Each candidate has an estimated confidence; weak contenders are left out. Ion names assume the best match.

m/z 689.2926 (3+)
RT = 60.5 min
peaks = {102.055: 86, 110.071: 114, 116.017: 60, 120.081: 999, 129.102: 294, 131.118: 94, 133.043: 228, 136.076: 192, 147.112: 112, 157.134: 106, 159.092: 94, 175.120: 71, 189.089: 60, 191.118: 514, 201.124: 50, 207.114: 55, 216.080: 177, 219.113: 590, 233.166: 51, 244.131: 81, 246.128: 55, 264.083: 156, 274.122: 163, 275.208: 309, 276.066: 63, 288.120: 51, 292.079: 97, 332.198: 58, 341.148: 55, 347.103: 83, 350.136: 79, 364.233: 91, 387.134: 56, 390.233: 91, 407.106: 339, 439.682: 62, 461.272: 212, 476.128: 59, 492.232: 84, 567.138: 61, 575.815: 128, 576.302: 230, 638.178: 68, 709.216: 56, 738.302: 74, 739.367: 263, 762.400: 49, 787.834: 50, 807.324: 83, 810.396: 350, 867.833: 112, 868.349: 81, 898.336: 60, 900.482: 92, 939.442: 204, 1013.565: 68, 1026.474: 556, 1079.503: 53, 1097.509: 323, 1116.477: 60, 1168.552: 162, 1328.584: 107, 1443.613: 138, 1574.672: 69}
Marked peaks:
120.081  F immonium
219.113  b2
1026.474  y9
191.118  a2
810.396  y7
407.106  int. C[+57.0215]MD
1097.509  y10
275.208  y2
129.102  y1-H2O
739.367  y6
576.302  y5
133.043  C(cam) immonium
461.272  y4
939.442  y8
136.076  Y immonium
274.122  int. IC[+57.0215]
1168.552  y11
264.083  int. C[+57.0215]M-CO
1443.613  y13
867.833  y15++
147.112  y1
1328.584  y12
292.079  int. C[+57.0215]M
390.233  y3
102.055  E immonium
492.232  b4
347.103  int. DC[+57.0215]A
244.131  int. DK
350.136  int. AYD
738.302  b6
1574.672  y14
276.066  int. DC[+57.0215]
567.138  int. C[+57.0215]MDC[+57.0215]
898.336  b7
332.198  b3
246.128  int. IC[+57.0215]-CO
1079.503  y10-H2O
288.120  int. ASE
787.834  y14++
Putative IDs:
1. FAIC[+57.0215]MDC[+57.0215]AASEAYDADKK	confident, 99%
Calculated mass: 2064.8591 Da
Mass error: -1.5 ppm
Matched intensity: 80%
Bond coverage: 16 of 17
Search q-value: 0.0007
Order not fixed by the main ion series: F1-A2

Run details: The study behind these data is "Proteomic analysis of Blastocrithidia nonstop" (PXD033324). Recorded for this sample: organism: Blastocrithidia nonstop; strain: p57; material: cells; extract: tryptic peptides (FASP). The protease here was trypsin. Spectra from LTQ Orbitrap Elite, fragmentation method HCD.